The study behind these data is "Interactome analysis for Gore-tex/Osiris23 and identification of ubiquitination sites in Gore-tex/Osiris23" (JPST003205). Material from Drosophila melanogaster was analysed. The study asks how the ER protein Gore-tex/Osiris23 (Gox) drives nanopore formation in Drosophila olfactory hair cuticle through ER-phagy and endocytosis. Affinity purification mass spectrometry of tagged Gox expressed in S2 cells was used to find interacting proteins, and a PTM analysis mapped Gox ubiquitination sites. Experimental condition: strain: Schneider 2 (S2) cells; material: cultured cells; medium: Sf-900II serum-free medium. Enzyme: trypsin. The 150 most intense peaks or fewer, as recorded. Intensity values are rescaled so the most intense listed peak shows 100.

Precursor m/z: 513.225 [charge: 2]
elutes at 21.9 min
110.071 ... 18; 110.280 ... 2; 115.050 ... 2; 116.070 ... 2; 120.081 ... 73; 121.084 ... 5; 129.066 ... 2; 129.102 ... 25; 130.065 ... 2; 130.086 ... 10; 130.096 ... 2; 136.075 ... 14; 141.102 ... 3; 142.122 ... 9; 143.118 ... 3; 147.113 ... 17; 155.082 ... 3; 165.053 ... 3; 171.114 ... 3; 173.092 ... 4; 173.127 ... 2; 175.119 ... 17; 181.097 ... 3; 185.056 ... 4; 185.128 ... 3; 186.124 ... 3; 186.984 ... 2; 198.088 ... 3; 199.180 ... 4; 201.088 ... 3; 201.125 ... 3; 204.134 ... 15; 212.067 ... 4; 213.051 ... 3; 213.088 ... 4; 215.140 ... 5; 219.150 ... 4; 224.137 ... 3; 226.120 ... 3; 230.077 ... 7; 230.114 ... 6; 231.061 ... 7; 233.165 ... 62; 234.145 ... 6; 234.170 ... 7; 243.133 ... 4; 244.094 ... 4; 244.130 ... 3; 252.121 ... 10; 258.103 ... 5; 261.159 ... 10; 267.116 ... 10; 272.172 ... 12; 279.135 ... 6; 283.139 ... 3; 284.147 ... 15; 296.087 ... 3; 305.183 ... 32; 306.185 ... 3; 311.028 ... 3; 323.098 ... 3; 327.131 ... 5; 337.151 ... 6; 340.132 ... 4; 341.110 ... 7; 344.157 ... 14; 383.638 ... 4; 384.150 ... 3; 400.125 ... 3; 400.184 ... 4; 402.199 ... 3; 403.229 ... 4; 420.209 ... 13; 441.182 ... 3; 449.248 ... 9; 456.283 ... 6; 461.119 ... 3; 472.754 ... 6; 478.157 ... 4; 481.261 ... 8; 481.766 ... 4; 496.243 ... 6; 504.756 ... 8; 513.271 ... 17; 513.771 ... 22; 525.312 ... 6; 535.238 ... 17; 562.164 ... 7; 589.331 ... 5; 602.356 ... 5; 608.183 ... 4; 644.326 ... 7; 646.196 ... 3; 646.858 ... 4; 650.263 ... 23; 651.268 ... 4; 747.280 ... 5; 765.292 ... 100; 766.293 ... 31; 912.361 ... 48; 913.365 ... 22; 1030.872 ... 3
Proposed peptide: LFDDDDTGK - confident, 99%
Modifications: none
Molecular formula: C43H64N10O19
Calculated monoisotopic mass: 1024.4349 Da
Explained intensity: 55%
Residues the ladder does not order: none
Annotation: 765.29 [y7] | 120.08 [imm(F)] | 233.17 [a2] | 912.36 [y8] | 305.18 [y3] | 766.29 [y7 M+1] | 129.10 [y1-H2O] | 650.26 [y6] | 913.37 [y8 M+1] | 147.11 [y1] | 535.24 [y5] | 204.13 [y2] | 420.21 [y4] | 261.16 [b2] | 130.09 [y1-NH3] | 234.17 [a2 M+1] | 231.06 [internal-DD] | 747.28 [y7-H2O] | 121.08 [imm(F) M+1] | 651.27 [y6 M+1] | 306.19 [y3 M+1] | 186.12 [y2-H2O] | 461.12 [internal-DDDD] | 402.20 [y4-H2O]